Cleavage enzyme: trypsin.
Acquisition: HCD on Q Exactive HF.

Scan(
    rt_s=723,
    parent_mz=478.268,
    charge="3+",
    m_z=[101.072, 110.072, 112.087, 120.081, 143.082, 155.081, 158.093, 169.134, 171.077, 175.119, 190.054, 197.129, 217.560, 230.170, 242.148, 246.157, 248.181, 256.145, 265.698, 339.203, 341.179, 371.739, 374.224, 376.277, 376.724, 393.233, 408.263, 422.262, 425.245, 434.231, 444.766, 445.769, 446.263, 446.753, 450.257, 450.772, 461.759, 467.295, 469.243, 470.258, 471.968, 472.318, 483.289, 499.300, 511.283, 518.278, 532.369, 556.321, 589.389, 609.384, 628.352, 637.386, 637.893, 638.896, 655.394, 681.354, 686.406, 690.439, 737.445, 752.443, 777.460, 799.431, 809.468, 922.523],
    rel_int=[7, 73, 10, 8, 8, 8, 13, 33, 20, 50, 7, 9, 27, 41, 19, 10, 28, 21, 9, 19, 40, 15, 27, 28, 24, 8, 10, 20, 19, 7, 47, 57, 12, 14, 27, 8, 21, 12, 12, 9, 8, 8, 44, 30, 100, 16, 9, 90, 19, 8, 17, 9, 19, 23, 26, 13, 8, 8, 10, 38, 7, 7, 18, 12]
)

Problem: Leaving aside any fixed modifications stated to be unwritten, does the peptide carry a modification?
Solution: Yes, it is modified: a TMT 6/10/11-plex tag on the N-terminus and oxidation on P4.

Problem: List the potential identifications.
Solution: (tmt)-SGHP(ox)GPVGPAGVR (confidence 0.90)

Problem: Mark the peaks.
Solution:
ion	m/z
imm(H)	110.072
imm(R-NH3)	112.087
internal P(ox)G-CO	143.082
internal GP	155.081
y1-NH3	158.093
internal PV-CO	169.134
internal P(ox)G	171.077
y1	175.119
internal PV	197.129
tag ion	230.170
b3++	256.145
b5++	341.179
b2	374.224
y8++	376.724
y10++	461.759
a3	483.289
y5	499.300
b3	511.283
y6	556.321
y7	655.394
b5	681.354
y8	752.443
y9	809.468

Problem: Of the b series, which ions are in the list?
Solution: b2, b3 and b5.